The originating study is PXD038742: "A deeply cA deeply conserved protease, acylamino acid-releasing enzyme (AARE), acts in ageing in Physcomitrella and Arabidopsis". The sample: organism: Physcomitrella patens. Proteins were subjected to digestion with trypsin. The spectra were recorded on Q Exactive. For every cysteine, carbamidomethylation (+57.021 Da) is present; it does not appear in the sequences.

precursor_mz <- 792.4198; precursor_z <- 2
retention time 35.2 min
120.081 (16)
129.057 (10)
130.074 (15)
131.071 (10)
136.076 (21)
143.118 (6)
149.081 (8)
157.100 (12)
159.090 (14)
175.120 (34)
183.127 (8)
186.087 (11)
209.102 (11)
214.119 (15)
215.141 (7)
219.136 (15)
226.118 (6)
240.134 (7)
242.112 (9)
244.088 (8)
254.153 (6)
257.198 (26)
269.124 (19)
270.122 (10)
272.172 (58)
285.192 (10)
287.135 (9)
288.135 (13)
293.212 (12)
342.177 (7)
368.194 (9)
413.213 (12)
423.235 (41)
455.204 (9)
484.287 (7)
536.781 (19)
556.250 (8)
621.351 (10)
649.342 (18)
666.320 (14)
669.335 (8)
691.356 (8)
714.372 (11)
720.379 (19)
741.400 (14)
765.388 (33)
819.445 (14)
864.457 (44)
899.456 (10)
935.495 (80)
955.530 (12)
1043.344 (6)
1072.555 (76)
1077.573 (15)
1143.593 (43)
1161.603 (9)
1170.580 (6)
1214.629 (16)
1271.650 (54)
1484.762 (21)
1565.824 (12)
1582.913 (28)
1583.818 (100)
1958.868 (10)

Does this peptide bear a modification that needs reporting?
No.

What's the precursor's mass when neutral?
Result 1582.825 Da; calc: (m/z − 1.00728) × 2.

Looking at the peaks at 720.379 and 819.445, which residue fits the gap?
The gap is 99.066, which matches valine (V), residue mass 99.068.

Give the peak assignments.
- y1 +R, 175.120
- y3 +TF, 423.235
- y5 +QD, 666.320
- y6 +V, 765.388
- y7 +V, 864.457
- y8 +A, 935.495
- y9 +H, 1072.555
- y9^2+, 536.781
- y10 +A, 1143.593
- y11 +A, 1214.629
- y12 +G, 1271.650
- y14^2+ +GV, 714.372
- y15 +G, 1484.762
- b3 +VGG, 214.119
- b8, 649.342
- b9 +A, 720.379
- b10 +V, 819.445
- b13 +VQD, 1161.603
- a8, 621.351
- int(AH), 209.102
- Imm-F, 120.081

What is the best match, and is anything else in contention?
VGGVGAAHAVVQDTFR - secure, 99%